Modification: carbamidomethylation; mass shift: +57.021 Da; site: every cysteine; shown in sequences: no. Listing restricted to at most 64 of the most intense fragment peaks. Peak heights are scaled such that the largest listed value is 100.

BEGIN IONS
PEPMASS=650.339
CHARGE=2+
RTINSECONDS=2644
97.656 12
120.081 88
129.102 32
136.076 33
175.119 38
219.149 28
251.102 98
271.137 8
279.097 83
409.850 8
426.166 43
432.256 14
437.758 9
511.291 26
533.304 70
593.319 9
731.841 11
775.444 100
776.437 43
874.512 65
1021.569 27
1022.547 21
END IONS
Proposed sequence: DYFVK[GG]TGSIR
Confidence: 99%
Mods: a diglycine remnant of ubiquitin on K5
Molecular formula: C58H90N16O18
Calculated monoisotopic mass: 1298.6619 Da
Share of listed intensity explained: 80%
Taxon: Mus musculus
Neutral mass: 1298.663 Da
Order not shown by the fragments: D1-Y2, G7-I9
Labelled peaks: 175.119 (y1); 432.256 (y4); 533.304 (y5); 775.444 (y6); 874.512 (y7); 437.758 (y7 2+); 1021.569 (y8); 511.291 (y8 2+); 279.097 (b2); 426.166 (b3); 251.102 (a2); 120.081 (immonium F); 136.076 (immonium Y)

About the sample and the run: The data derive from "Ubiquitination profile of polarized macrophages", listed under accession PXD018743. This sample is of Mus musculus origin. Digestion enzyme: trypsin. The instrument in this experiment was Q Exactive; ions were fragmented by HCD.